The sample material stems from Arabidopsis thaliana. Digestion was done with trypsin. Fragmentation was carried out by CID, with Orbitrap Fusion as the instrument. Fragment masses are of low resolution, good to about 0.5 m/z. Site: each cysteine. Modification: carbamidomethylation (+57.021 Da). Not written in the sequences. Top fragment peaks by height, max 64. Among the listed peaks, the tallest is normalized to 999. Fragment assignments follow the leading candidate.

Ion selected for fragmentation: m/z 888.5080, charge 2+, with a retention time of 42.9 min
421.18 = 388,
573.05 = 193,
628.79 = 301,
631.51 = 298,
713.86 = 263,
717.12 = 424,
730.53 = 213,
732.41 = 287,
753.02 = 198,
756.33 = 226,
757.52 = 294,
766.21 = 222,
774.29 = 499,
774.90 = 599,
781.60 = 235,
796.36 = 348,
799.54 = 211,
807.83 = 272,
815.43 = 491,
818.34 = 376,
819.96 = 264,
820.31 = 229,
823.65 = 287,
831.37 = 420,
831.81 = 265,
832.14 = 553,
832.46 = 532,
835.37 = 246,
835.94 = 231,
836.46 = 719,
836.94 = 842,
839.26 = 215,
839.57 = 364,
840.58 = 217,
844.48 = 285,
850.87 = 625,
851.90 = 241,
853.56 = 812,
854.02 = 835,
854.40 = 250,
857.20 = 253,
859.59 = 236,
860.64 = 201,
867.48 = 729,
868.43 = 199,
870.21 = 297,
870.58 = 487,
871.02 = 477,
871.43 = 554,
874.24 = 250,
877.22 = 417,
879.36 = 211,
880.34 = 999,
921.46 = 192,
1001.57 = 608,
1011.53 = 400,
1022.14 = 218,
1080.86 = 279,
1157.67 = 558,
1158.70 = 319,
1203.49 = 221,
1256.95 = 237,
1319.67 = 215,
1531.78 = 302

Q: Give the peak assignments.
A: 421.18 b4, 628.79 y11(2+), 713.86 y13(2+), 757.52 b8-H2O, 766.21 b14(2+), 815.43 b15(2+), 839.26 y15(2+), 879.36 p-H2O(2+), 1001.57 y8, 1157.67 y10, 1158.70 y10 13C, 1203.49 b11, 1256.95 y11

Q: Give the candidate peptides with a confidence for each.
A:
  VSYAVVGVYHKDLVVK [99%]

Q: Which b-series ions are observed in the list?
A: b4, b11, b14 and b15.

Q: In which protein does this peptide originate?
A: Anthranilate phosphoribosyltransferase, chloroplastic (PAT1, Q02166), residues 291 to 306; it is shared, with other genes numbering 2.

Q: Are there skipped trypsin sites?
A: After K11; 1 in total.